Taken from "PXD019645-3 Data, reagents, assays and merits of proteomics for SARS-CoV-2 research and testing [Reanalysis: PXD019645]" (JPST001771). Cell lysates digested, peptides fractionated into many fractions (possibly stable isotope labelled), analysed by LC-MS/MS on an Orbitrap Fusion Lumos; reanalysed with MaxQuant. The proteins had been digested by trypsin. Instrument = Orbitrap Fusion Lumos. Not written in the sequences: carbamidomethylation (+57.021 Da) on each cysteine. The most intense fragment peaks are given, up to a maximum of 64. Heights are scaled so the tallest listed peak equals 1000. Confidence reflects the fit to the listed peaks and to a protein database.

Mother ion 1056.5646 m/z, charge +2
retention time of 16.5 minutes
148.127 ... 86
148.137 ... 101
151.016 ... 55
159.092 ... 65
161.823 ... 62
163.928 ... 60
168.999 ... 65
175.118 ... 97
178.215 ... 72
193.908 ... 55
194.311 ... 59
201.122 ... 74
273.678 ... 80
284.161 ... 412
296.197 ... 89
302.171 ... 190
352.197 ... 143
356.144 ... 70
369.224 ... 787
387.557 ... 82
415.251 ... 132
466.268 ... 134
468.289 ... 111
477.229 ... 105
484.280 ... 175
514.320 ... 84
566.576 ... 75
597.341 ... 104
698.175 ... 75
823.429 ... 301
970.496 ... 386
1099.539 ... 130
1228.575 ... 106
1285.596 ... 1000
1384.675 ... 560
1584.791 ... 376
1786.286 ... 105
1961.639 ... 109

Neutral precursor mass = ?
2111.115 Da, the result of (m/z minus 1.00728) times 2.

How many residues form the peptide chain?
Residues: 19.

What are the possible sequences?
TSLILSLVGEEFPEEVPPR (almost certain)

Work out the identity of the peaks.
175.118	y1 +R
369.224	y3 +PP
468.289	y4 +V
597.341	y5 +E
823.429	y7 +PE
970.496	y8 +F
1099.539	y9 +E
1228.575	y10 +E
1285.596	y11 +G
1384.675	y12 +V
1584.791	y14 +SL
302.171	b3 +TSL
415.251	b4 +I
352.197	y3-NH3
284.161	b3-H2O
201.122	internal SL
356.144	internal PEE